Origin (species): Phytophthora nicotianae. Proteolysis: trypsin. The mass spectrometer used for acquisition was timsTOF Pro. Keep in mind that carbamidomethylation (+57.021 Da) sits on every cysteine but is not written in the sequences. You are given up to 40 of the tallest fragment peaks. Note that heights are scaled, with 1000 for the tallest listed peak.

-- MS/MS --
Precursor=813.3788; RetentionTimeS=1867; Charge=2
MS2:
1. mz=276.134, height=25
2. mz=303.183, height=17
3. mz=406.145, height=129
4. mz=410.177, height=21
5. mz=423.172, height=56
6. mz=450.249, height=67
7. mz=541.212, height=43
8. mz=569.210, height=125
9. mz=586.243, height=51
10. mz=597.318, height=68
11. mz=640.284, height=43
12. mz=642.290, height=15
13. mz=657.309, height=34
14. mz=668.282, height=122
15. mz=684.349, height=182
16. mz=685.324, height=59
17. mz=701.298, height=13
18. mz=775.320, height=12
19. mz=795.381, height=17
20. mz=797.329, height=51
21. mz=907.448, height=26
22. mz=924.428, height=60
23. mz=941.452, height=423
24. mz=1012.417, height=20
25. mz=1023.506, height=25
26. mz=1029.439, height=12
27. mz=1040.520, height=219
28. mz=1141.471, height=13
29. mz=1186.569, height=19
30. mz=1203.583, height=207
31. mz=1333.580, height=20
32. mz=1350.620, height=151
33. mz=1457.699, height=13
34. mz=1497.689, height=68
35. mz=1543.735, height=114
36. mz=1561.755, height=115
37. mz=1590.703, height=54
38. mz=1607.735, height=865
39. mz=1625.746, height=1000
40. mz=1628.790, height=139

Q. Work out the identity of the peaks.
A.
  450.249 y3 +FQR
  597.318 y4 +F
  684.349 y5 +S
  941.452 y7 +EQ
  1040.520 y8 +V
  1203.583 y9 +Y
  1350.620 y10 +M(+15.99)
  1497.689 y11 +F
  276.134 b2 +QF
  423.172 b3 +M(+15.99)
  1029.439 b8
  795.381 y6-NH3
  924.428 y7-NH3
  406.145 b3-NH3
  569.210 b4-NH3
  668.282 b5-NH3
  1012.417 b8-NH3
  1625.746 p
  410.177 M(+15.99)YV internal

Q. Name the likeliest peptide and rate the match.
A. QFM(+15.99)YVEQSFFQR
Certainty: 99%

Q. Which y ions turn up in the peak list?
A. y3, y4, y5, y7, y8, y9, y10 and y11.

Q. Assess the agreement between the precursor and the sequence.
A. The calculated m/z is 813.3745, so the error is +5.3 ppm.

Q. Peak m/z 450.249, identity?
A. m/z 450.249 is labelled y3, which refers to the last 3 residues (FQR), charge 1+.